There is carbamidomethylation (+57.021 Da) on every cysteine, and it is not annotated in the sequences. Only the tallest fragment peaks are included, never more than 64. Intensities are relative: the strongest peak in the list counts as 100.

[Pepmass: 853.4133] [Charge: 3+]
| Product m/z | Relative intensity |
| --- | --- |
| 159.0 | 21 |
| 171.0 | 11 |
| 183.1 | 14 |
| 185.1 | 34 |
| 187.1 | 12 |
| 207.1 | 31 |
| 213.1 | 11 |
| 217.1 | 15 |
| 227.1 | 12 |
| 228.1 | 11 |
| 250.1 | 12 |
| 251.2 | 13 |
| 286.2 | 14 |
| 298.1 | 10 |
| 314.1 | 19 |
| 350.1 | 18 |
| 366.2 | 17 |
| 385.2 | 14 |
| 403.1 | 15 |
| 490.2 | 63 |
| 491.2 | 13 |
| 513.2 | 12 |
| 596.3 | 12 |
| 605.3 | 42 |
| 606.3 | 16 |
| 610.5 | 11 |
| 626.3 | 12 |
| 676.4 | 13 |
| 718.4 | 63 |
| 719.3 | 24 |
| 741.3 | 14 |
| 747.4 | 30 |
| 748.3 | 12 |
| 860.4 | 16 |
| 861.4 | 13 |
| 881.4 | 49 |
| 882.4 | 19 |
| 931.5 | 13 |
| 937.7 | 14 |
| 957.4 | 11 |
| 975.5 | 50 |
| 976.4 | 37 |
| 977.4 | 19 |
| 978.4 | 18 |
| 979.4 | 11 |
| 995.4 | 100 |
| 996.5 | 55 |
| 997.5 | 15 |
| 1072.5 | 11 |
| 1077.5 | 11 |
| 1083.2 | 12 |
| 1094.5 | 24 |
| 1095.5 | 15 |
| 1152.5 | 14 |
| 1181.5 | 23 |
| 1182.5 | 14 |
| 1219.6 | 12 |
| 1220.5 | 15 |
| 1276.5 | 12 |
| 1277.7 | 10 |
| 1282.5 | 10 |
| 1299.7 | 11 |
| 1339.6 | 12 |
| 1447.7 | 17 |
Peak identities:
y1 +R(+10) 185.1
y3 +AF 403.1
y4 +S 490.2
y5 +D 605.3
y6 +L 718.4
y7 +Y 881.4
y8 +N 995.4
y9 +V 1094.5
y10 +S 1181.5
y11 +T 1282.5
y12 +G 1339.6
b3 +SFD 350.1
b6 +FIH 747.4
b7 +L 860.4
b8 +D 975.5
b9 +P 1072.5
b10 +F 1219.6
b10++ 610.5
b11 +G 1276.5
y2-H2O 314.1
y3-H2O 385.2
y9-NH3 1077.5
b2-H2O 217.1
b8-H2O 957.4
a2 207.1
y4 isotope 491.2
y5 isotope 606.3
y6 isotope 719.3
b6 isotope 748.3
y7 isotope 882.4
b8 isotope 976.4
y8 isotope 996.5
y9 isotope 1095.5
y10 isotope 1182.5
b11 isotope 1277.7
Sequence: SFDFIHLDPFGTSVNYLDSAFR(+10)
Probability correct: 99%
PTMs: a heavy SILAC label on R22
Error: +1.1 ppm
Source protein: tRNA (guanine(27)-N(2))-dimethyltransferase (TRMT1L, Q7Z2T5)
Location: 366-387
Organism: Homo sapiens
Order not fixed by the main ion series: S1-D3, F4-H6, A20-F21

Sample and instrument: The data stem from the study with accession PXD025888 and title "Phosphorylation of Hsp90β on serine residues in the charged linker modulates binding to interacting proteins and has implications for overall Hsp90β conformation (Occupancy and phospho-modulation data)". The sample was obtained from Homo sapiens. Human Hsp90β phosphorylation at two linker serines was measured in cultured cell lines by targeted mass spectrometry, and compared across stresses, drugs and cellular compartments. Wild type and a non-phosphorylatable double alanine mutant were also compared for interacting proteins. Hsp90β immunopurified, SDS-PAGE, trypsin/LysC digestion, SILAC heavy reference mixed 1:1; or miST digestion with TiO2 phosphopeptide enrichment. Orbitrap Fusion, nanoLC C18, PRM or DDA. Spectra were acquired on Orbitrap Fusion. The fragment scans are low resolution (about ±0.5 m/z).